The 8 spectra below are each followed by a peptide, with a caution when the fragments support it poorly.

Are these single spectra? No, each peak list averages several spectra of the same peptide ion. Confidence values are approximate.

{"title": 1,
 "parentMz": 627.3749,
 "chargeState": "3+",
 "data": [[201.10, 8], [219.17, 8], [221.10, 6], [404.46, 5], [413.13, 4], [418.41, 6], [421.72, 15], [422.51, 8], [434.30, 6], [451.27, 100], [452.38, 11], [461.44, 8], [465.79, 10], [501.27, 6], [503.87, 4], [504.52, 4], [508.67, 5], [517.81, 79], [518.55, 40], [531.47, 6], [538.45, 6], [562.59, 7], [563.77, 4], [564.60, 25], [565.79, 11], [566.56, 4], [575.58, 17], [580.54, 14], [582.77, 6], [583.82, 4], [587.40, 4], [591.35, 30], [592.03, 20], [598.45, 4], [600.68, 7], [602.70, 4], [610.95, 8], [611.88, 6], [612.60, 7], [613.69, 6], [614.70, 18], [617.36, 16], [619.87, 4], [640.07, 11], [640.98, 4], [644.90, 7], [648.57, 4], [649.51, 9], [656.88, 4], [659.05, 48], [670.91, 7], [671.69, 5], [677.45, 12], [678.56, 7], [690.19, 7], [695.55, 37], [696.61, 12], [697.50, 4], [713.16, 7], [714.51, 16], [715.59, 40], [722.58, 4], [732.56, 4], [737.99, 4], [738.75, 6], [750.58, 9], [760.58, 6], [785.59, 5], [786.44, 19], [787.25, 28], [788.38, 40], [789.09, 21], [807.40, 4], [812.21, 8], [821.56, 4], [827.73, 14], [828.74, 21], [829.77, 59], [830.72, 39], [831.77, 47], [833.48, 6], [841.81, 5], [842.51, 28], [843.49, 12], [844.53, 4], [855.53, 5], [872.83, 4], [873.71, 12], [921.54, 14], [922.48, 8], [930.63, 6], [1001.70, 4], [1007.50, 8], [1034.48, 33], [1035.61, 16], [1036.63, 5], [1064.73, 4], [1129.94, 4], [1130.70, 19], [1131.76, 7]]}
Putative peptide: [iTRAQ8plex]-VIDGAIGAEWLK[iTRAQ8plex]
Confidence: 0.99
Order taken from the database: I2-A5
Explained peaks: 404.46 (b1), 451.27 (y1), 452.38 (y1 isotope), 465.79 (b7^2+), 504.52 (y6^2+), 564.60 (y2), 565.79 (y2 isotope), 659.05 (b10^2+), 715.59 (b11^2+), 750.58 (y3), 760.58 (b5), 873.71 (b6), 930.63 (b7), 1001.70 (b8), 1130.70 (b9), 1131.76 (b9 isotope)

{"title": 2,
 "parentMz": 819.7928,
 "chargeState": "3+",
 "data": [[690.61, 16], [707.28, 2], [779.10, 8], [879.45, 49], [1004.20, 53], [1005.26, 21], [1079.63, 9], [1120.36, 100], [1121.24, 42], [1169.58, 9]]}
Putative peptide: [iTRAQ8plex]-HSEFISYPISLWIEK[iTRAQ8plex]
Confidence: 0.90
Order taken from the database: H1-I9, S10-L11, W12-E14
Explained peaks: 879.45 (y4), 1004.20 (b14^2+), 1079.63 (y6)

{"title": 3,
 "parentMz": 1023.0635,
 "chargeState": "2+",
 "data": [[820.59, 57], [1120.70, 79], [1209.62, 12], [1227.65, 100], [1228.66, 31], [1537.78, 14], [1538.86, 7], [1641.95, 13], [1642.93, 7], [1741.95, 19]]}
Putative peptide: [iTRAQ8plex]-VNMEYGLDPTIGK[iTRAQ8plex]
Confidence: 0.60
Explained peaks: 1209.62 (b8-17), 1537.78 (b11), 1538.86 (b11 isotope), 1641.95 (y12), 1642.93 (y12 isotope)

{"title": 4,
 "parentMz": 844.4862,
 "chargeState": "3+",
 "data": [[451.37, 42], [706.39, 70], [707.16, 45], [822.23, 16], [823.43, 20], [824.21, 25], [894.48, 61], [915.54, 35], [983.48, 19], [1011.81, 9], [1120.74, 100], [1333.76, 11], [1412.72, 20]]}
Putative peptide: [iTRAQ8plex]-GVTGFQILPN[Deamidated]GNIVLHDK[iTRAQ8plex]
Confidence: 0.70
Could also be: [iTRAQ8plex]-GVTGFQILPNGN[Deamidated]IVLHDK[iTRAQ8plex] (0.20)
Same sequence; the site is what is uncertain.
Explained peaks for the first candidate: 451.37 (y1), 706.39 (y10^2+), 894.48 (b6), 915.54 (y5), 983.48 (b16^2+), 1011.81 (y6-17), 1120.74 (b8)

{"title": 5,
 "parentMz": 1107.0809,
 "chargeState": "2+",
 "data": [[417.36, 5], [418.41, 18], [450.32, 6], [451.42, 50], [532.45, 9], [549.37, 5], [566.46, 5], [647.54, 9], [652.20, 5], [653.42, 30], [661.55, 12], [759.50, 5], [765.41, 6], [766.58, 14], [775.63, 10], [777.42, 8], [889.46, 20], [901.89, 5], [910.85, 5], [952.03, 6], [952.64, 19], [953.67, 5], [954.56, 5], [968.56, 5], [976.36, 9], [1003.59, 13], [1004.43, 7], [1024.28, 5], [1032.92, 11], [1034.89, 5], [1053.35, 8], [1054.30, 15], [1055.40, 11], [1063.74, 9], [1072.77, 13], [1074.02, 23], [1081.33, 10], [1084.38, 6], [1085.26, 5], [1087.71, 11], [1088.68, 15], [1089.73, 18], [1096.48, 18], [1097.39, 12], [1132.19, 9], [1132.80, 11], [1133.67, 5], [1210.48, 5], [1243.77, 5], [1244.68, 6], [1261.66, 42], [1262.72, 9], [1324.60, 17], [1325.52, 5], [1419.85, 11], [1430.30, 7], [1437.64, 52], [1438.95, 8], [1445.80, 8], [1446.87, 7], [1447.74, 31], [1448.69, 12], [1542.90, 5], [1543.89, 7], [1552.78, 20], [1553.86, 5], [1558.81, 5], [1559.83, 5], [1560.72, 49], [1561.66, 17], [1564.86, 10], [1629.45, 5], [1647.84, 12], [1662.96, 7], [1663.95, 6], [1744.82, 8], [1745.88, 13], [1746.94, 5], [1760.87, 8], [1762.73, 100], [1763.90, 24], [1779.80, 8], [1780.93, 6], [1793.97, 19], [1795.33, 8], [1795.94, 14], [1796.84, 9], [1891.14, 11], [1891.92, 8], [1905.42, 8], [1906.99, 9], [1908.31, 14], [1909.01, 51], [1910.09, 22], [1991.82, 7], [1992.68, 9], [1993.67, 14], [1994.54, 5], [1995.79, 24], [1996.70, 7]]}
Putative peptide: [iTRAQ8plex]-LNEDINEEWISDK[iTRAQ8plex]
Confidence: 0.99
Order taken from the database: none
Explained peaks: 418.41 (b1), 451.42 (y1), 532.45 (b2), 549.37 (y2-17), 566.46 (y2), 653.42 (y3), 661.55 (b3), 759.50 (b4-17), 766.58 (y4), 889.46 (b5), 952.64 (y5), 953.67 (y5 isotope), 1003.59 (b6), 1004.43 (b6 isotope), 1132.80 (b7), 1133.67 (b7 isotope), 1210.48 (y7), 1243.77 (b8-18), 1244.68 (b8-17), 1261.66 (b8), 1262.72 (b8 isotope), 1324.60 (y8), 1325.52 (y8 isotope), 1419.85 (y9-18 or a9), 1437.64 (y9), 1447.74 (b9), 1448.69 (b9 isotope), 1542.90 (b10-18), 1543.89 (b10-17), 1552.78 (y10), 1553.86 (y10 isotope), 1560.72 (b10), 1561.66 (b10 isotope), 1647.84 (b11), 1744.82 (b12-18), 1745.88 (b12-17), 1746.94 (b12-17 isotope), 1762.73 (b12), 1763.90 (b12 isotope), 1795.94 (y12), 1796.84 (y12 isotope)

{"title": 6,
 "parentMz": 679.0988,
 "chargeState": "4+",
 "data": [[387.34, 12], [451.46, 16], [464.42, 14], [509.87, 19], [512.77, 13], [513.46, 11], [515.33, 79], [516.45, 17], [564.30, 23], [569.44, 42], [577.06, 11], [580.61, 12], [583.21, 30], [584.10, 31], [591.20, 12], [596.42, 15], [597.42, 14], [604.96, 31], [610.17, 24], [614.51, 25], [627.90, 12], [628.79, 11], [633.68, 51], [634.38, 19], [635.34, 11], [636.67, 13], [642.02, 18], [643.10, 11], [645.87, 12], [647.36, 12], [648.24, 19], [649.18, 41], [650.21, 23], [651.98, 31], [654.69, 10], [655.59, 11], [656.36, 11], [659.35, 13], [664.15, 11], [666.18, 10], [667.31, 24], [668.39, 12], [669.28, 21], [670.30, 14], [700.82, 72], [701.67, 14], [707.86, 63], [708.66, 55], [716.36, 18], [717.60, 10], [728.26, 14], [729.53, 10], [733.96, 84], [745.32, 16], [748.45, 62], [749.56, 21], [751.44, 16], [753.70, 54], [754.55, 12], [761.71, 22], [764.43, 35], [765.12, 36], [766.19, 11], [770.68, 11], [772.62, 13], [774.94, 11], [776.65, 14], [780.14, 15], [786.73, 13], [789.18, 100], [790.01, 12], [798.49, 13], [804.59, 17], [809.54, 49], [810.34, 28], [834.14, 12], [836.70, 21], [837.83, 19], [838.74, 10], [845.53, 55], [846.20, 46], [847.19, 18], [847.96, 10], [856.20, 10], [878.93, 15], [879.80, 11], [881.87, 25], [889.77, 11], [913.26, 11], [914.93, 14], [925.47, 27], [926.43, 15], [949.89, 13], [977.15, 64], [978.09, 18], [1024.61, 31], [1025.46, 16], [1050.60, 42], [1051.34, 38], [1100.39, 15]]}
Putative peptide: [iTRAQ8plex]-DAGFDDVIAEDRTDQFVQVLR
Confidence: 0.99
Order taken from the database: D1-D6, E10-Q15, V19-R21
Explained peaks: 387.34 (y3), 515.33 (y4), 516.45 (y4 isotope), 614.51 (y5), 753.70 (y12^2+), 789.18 (y13^2+), 845.53 (y14^2+), 925.47 (b6), 926.43 (b6 isotope), 977.15 (b15^2+), 1024.61 (b7), 1025.46 (b7 isotope), 1050.60 (b16^2+)

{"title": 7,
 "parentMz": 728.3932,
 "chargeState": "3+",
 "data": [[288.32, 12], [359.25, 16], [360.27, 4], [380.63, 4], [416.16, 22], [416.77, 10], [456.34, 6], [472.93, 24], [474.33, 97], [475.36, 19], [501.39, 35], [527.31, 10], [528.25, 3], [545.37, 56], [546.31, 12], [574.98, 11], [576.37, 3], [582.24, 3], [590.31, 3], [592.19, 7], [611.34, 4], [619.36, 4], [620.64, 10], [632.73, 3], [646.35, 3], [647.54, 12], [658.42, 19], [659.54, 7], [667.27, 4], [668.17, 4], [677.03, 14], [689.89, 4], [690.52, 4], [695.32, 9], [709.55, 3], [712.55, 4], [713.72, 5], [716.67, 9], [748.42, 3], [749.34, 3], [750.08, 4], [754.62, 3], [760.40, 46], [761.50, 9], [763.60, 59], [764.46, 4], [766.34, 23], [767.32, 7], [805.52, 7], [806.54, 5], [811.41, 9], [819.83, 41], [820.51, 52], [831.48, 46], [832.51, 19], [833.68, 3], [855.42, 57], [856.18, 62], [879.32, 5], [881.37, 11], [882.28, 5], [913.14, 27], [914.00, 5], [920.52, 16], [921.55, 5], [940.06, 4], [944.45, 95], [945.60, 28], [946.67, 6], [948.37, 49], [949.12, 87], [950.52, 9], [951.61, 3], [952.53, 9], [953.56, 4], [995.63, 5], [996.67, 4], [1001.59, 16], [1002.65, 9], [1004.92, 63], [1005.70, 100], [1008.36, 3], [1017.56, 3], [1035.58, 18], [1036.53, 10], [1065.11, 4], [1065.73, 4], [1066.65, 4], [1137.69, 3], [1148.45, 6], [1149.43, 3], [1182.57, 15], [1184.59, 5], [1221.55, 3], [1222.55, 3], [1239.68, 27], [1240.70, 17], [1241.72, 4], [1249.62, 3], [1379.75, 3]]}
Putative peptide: [iTRAQ8plex]-AEAAIAIGFDDFIADALR
Confidence: 0.99
Order taken from the database: A1-A3
Explained peaks: 288.32 (y2), 359.25 (y3), 360.27 (y3 isotope), 456.34 (y4-18), 472.93 (b7^2+), 474.33 (y4), 475.36 (y4 isotope), 501.39 (b8^2+), 527.31 (y5-18), 528.25 (y5-18 isotope), 545.37 (y5), 546.31 (y5 isotope), 574.98 (b9^2+), 576.37 (b3), 620.64 (y11^2+), 647.54 (b4), 658.42 (y6), 659.54 (y6 isotope), 677.03 (y12^2+), 689.89 (b11^2+), 712.55 (y13^2+), 760.40 (b5), 761.50 (b5 isotope), 763.60 (b12^2+), 805.52 (y7), 819.83 (b13^2+), 831.48 (b6), 832.51 (b6 isotope), 855.42 (b14^2+), 913.14 (b15^2+), 920.52 (y8), 921.55 (y8 isotope), 948.37 (b16^2+), 1001.59 (b8), 1002.65 (b8 isotope), 1004.92 (b17^2+), 1017.56 (y9-18), 1035.58 (y9), 1036.53 (y9 isotope), 1182.57 (y10), 1239.68 (y11), 1240.70 (y11 isotope)

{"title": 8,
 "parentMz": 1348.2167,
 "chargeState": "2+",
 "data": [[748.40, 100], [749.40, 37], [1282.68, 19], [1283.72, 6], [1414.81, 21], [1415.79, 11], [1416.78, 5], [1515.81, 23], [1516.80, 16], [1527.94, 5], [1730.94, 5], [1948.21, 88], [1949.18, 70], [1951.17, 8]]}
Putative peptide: [iTRAQ8plex]-Q[Deamidated]VQC[Carbamidomethyl]ISFIAYK[iTRAQ8plex]PPSFTEA
Confidence: 0.30
Could also be: [iTRAQ8plex]-QVQ[Deamidated]C[Carbamidomethyl]ISFIAYK[iTRAQ8plex]PPSFTEA (0.25)
Same sequence; the site is what is uncertain.
Explained peaks for the first candidate: 748.40 (y7), 749.40 (y7 isotope), 1414.81 (y10), 1415.79 (y10 isotope), 1515.81 (b10), 1516.80 (b10 isotope), 1527.94 (y11), 1948.21 (b11), 1949.18 (b11 isotope)

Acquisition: Sample origin: Arabidopsis thaliana. Fragmented by CID. Fragment m/z values are accurate only to about 0.5.